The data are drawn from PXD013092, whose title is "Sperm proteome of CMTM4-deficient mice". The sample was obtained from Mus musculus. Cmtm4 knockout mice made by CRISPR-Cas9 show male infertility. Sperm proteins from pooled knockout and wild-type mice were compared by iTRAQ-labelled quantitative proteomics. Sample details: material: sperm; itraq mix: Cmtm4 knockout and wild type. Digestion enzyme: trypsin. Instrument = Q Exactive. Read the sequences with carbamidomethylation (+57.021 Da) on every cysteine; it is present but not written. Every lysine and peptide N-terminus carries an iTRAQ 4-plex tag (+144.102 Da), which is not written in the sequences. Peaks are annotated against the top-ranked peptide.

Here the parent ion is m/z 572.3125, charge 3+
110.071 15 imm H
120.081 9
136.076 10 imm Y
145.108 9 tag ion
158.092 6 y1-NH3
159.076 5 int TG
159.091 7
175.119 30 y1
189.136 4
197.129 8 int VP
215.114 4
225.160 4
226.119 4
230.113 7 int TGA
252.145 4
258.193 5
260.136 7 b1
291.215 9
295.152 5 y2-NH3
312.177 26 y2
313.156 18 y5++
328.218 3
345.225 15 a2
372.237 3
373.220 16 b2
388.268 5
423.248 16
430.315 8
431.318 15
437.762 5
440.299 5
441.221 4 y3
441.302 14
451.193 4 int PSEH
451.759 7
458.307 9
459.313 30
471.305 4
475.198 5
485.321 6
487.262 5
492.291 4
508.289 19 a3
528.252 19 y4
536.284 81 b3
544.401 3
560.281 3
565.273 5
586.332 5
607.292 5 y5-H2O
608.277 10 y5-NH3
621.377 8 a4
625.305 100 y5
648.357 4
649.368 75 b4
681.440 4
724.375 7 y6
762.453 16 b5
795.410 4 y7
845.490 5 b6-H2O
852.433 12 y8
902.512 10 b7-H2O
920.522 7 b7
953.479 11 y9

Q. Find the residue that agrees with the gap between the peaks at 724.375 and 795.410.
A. A gap of 71.035 fits alanine (A), residue mass 71.037.

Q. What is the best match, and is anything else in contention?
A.
1. DLYILTGAVPSEHR, probability 99%

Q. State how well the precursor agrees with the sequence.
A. The calculated m/z equals 572.3130; accordingly, the error equals -0.9 ppm.

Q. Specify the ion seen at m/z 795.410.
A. The ion observed at m/z 795.410 is y7. It represents the last 7 residues (AVPSEHR), charge 1+.

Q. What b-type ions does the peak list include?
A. b1, b2, b3, b4, b5 and b7.

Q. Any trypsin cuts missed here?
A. No, none.